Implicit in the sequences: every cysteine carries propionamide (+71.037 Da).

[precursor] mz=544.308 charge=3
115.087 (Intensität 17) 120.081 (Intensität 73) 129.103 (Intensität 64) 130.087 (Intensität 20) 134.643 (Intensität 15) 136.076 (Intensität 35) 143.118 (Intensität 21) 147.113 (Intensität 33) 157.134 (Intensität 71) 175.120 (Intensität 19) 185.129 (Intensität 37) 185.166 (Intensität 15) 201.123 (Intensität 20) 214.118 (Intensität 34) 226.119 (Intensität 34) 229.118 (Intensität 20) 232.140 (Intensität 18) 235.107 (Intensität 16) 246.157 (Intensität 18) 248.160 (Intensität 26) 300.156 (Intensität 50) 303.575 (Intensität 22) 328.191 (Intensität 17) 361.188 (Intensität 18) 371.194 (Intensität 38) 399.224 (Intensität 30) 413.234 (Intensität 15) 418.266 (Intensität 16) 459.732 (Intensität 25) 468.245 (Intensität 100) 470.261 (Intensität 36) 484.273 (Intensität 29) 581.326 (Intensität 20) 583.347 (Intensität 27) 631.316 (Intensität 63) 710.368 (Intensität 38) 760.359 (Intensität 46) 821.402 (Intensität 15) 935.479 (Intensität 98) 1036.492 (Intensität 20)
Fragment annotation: [(147.11, "y1 +K"), (248.16, "y2 +T"), (418.27, "y4 +GI"), (581.33, "y5 +Y"), (710.37, "y6 +E"), (935.48, "y8 +PQ"), (468.25, "y8²⁺"), (185.13, "b2 +AL"), (371.19, "b4 +AD"), (484.27, "b5 +I"), (583.35, "b6 +V"), (129.10, "y1-H2O"), (130.09, "y1-NH3"), (201.12, "y4-NH3²⁺"), (821.40, "y7-NH3"), (459.73, "y8-NH3²⁺"), (157.13, "a2"), (226.12, "internal-PQ"), (229.12, "internal-DI"), (300.16, "internal-LAD"), (399.22, "internal-ADIV"), (136.08, "imm Y")]
Putative peptide: ALADIVIPQEYGITK
P(correct): 99%
Elemental formula: C75H123N17O23
Intensity explained: 64%
Bonds covered: 10 of 14
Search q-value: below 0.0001
Organism: Bos taurus
Observed mass: 1629.902 Da
Order not shown by the fragments: A1-L2, A3-D4, P8-Q9, G12-I13

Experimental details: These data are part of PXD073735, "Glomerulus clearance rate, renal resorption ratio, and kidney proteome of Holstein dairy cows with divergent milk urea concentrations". The sample comes from Bos taurus. Digestion protease: trypsin. Spectra from Q Exactive HF.